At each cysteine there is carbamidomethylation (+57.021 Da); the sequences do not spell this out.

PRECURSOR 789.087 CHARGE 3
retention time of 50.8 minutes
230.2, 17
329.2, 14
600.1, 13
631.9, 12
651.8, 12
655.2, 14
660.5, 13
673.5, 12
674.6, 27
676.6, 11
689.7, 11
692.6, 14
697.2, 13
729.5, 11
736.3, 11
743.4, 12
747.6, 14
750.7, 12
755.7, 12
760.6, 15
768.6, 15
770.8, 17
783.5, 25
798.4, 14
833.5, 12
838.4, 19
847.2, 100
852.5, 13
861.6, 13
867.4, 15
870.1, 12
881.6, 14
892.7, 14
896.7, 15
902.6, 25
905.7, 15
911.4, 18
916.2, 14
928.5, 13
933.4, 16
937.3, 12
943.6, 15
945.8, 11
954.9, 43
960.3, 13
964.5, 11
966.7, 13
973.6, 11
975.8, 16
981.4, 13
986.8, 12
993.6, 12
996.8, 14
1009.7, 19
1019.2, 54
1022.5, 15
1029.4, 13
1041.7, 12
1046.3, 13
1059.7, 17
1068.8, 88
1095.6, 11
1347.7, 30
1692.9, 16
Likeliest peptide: TKVESQPFTPVADRVDYITAK
Reliability: 90%
Alternatives: nothing close
PTMs: none
Formula: C106H169N27O34
Calculated mass: 2364.2325 Da
Explained intensity: 41%
Precursor neutral mass: 2364.239 Da
Annotation: 230.2 -> b2; 329.2 -> b3; 673.5 -> b6; 674.6 -> y12 2+; 755.7 -> y20 3+; 798.4 -> y14 2+; 847.2 -> y15 2+; 911.4 -> y16 2+; 945.8 -> y17-H2O 2+; 954.9 -> y17 2+; 1019.2 -> y18 2+; 1059.7 -> y19-H2O 2+; 1068.8 -> y19 2+; 1347.7 -> y12; 1692.9 -> y15

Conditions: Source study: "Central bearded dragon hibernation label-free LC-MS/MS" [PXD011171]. Taxon: Pogona vitticeps. Cleavage enzyme: trypsin. Spectrometer: Orbitrap Fusion Lumos. Low-resolution MS/MS; allow 0.5 m/z on fragment masses.